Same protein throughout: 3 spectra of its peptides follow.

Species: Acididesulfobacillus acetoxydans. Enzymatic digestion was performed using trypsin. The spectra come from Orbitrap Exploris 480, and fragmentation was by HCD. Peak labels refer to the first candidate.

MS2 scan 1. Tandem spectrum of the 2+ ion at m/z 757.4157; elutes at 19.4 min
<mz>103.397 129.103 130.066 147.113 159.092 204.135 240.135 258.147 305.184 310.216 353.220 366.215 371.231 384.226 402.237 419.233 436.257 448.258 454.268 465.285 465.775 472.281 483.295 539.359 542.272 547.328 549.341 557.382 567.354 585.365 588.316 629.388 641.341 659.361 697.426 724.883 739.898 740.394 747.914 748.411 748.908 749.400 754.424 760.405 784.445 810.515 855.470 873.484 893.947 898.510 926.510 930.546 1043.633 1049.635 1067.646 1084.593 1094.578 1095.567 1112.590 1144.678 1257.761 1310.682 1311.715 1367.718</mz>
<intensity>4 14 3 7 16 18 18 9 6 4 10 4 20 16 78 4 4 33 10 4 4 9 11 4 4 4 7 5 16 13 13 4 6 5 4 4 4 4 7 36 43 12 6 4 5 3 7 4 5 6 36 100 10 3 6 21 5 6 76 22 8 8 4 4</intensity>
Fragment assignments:
- 129.103: y1-H2O
- 147.113: y1
- 159.092: immonium W
- 204.135: y2
- 305.184: y3
- 384.226: y4-H2O
- 402.237: y4
- 419.233: b7-H2O^2+
- 542.272: b4
- 588.316: y5
- 641.341: b5
- 659.361: y6
- 748.411: p-H2O^2+
- 748.908: p-NH3^2+
- 754.424: b6
- 760.405: y7
- 855.470: b7
- 873.484: y8
- 898.510: a8
- 926.510: b8
- 1084.593: a9
- 1094.578: b9-H2O
- 1095.567: b9-NH3
- 1112.590: b9
- 1310.682: b11
- 1367.718: b12
Suggested sequence: QRQEVLTAWPTGK
Confidence in the match: 99%
Lower-ranked matches: -
Probable second peptide in the scan: EKITIPASKVPGFK, 2+, precursor 757.95. Ions: b2 258.147, b3 371.231, y4 448.258, b4 472.281, y5 547.328, b5 585.365, y9 930.546, y10 1043.633, b10 1067.646, y11 1144.678, y12 1257.761

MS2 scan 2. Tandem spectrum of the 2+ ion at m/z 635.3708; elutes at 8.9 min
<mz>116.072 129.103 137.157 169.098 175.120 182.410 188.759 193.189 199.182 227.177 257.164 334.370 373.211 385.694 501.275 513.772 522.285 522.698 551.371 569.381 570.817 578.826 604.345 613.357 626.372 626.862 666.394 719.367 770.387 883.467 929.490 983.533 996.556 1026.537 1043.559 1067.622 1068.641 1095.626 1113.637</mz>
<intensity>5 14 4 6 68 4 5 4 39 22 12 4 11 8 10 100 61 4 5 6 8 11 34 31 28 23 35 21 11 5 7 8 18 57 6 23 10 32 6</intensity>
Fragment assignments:
- 169.098: int(PA)
- 175.120: y1
- 199.182: a2
- 227.177: b2
- 257.164: y2-NH3
- 513.772: y10-NH3^2+
- 522.285: y10^2+
- 551.371: b5
- 578.826: y11^2+
- 604.345: y6
- 626.372: p-H2O^2+
- 626.862: p-NH3^2+
- 666.394: b6
- 719.367: y7
- 929.490: y9-NH3
- 996.556: b10
- 1026.537: y10-NH3
- 1043.559: y10
- 1067.622: a11
- 1095.626: b11
Suggested sequence: ILPARDTTGAVR
Confidence in the match: 99%
Lower-ranked matches: -

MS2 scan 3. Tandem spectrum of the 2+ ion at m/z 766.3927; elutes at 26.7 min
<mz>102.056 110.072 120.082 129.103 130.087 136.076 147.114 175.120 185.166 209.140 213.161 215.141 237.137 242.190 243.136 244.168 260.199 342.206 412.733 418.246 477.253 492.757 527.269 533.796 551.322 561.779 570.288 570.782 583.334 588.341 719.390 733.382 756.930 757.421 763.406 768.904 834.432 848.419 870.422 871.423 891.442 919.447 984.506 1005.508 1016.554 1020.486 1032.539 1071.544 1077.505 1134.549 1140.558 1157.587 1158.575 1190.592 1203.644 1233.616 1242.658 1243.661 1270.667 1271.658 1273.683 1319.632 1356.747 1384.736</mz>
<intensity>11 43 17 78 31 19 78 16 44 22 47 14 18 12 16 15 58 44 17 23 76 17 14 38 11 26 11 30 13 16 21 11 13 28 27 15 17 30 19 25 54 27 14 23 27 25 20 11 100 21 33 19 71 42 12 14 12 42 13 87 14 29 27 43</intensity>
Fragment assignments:
- 102.056: immonium E
- 175.120: y1
- 185.166: a2
- 213.161: b2
- 342.206: b3
- 418.246: y4
- 719.390: y7
- 891.442: y9
- 1020.486: y10
- 1077.505: y11
- 1190.592: y12
- 1319.632: y13
Suggested sequence: VLELGEGDMAVGSVR
Confidence in the match: 90%
Lower-ranked matches: -
Probable second peptide in the scan: HVLHTVHELVEGNAPDYQIK, 3+, precursor 767.07. Ions: y1 147.114, b2 237.137, y2 260.199, y4 551.322, y6 763.406, y9 1005.508, y10 1134.549, y11 1233.616

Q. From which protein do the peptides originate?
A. Glutamate mutase epsilon subunit (glmE, A0A8S0VVH7).

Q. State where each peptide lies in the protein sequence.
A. QRQEVLTAWPTGK (16-28), VLELGEGDMAVGSVR (383-397), ILPARDTTGAVR (418-429).

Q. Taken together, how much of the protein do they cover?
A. 40 of 484 residues (8%).